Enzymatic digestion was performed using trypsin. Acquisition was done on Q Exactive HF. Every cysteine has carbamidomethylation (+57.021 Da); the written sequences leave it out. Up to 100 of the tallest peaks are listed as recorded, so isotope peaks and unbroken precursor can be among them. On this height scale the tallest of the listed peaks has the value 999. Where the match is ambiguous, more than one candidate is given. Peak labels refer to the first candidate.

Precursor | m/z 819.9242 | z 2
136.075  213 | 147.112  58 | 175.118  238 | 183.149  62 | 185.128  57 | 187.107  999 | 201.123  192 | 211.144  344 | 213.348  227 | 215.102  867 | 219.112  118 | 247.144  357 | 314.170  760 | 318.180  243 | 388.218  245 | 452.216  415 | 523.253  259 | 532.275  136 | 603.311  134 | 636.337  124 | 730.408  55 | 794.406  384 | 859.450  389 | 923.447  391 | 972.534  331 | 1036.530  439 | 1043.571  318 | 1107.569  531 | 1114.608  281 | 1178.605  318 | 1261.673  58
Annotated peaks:
314.170,internal-ALE
1107.569,y11+
1036.530,y10+
452.216,y4+
923.447,y9+
859.450,y9-CH4SO+
794.406,y8+
972.534,y10-CH4SO+
1043.571,y11-CH4SO+
523.253,y5+
388.218,y4-CH4SO+
201.123,a2+
532.275,b5+
603.311,b6+
636.337,y6+
147.112,y1+
730.408,y8-CH4SO+
Rank 1: EVVFGALESALASAM[Oxidation]K - 98%
Modifications: oxidation on M15
Molecular formula: C72H119N17O24S
Calculated mass: 1637.8335 Da
Explained intensity: 54%
Cleavages seen: 8 of 15
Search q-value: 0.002
Residues whose order the peaks leave open: E1-G5, S9-A10, S13-M15